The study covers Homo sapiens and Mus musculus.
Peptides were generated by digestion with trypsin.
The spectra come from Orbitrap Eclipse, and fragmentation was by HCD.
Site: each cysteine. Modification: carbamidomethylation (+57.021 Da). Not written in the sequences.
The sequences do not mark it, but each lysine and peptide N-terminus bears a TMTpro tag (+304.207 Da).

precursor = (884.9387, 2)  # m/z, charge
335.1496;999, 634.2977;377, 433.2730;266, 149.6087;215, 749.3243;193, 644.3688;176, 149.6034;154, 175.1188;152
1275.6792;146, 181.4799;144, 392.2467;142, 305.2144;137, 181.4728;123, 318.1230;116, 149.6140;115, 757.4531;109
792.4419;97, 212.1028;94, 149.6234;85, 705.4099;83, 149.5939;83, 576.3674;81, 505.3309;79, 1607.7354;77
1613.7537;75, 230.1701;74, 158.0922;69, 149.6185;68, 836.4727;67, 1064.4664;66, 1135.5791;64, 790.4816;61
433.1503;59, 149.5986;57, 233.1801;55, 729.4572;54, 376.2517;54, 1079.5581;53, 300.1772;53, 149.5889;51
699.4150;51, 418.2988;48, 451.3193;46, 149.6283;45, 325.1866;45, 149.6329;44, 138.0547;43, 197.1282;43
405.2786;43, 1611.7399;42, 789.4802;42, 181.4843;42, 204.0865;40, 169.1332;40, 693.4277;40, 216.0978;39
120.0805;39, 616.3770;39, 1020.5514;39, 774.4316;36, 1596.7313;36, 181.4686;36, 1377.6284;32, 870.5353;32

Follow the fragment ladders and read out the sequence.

Precursor (2+) at m/z 884.9387: neutral mass 1767.863 Da.

y ladder from the C-terminus, baseline water + proton = 19.018:
y1 175.1188: +156.1010 = R
y2 335.1496: +160.0308 = C(+57.02)
y ion 634.2977: +299.1481 = a mass that would fit L/I + W
y ion 749.3243: +115.0266 = D
y ion 1064.4664: +315.1421 = a stretch that the mass alone does not identify
y ion 1377.6284: +313.1620 = a stretch that the mass alone does not identify
From the last y ion to the intact peptide (MH+): 391.24 = S with the terminal +304.21

From the N-terminus, the b series, with one proton (1.007) as its origin:
b1 392.2467: +391.2394 = S with the terminal +304.21
b2 505.3309: +113.0842 = L/I
b3 576.3674: +71.0365 = A
b4 705.4099: +129.0425 = E
b5 792.4419: +87.0320 = S
b7 1020.5514: +228.1095 = a mass that would fit D + L/I, or E + V, or M + P
b8 1135.5791: +115.0277 = D

From these steps alone: SLAES<228.1095>D<299.1481>CR. I and L are not distinguished.

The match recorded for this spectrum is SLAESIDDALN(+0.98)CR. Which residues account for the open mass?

ID accounts for the 228.1095 gap (calc. 228.111).
ALN(+0.98) accounts for the 299.1481 gap (calc. 299.148).
The whole peptide comes to 1767.863 Da, against 1767.863 measured.

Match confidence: 99%
Assignments: 175.1188 -> y1, 335.1496 -> y2, 634.2977 -> y5, 749.3243 -> y6, 1064.4664 -> y9, 1377.6284 -> y12, 392.2467 -> b1, 505.3309 -> b2, 576.3674 -> b3, 705.4099 -> b4, 792.4419 -> b5, 1020.5514 -> b7, 1135.5791 -> b8, 158.0922 -> y1-NH3, 318.1230 -> y2-NH3, 433.1503 -> y3-NH3, 774.4316 -> b5-H2O, 305.2144 -> intact tag